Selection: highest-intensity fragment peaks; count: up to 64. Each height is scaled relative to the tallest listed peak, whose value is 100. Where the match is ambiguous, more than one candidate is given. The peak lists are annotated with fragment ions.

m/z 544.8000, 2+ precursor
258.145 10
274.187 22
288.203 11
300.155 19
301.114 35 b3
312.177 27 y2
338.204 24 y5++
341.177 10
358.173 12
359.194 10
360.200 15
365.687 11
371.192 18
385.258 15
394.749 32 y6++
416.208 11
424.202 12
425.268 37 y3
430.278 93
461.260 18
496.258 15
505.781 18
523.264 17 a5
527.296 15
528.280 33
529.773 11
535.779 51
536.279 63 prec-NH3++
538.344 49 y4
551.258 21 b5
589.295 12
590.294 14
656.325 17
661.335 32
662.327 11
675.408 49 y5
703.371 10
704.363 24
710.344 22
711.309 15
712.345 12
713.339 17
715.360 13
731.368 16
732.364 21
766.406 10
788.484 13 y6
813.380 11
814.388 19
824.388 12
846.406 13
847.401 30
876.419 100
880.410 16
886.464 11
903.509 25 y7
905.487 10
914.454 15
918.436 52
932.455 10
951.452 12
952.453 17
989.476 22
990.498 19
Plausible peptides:
* GQDLHIIHR, high, 99%
Precursor error: -3.0 ppm
Intensity explained: 27%
Bonds covered: 6 of 8
Source protein: Serine/threonine protein kinase (MXAN_4700, Q1D3A7)
Position in protein: 139-147
Organism: Myxococcus xanthus
Neutral mass: 1087.585 Da
Order taken from the database: G1-Q2, H8-R9

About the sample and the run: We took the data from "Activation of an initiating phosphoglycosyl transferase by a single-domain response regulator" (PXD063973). Sample species: Myxococcus xanthus DK 1622. Experimental condition: strain: DK1622 background; material: cells. Digestion enzyme: trypsin. Recorded with HCD fragmentation (instrument: Orbitrap Exploris 480).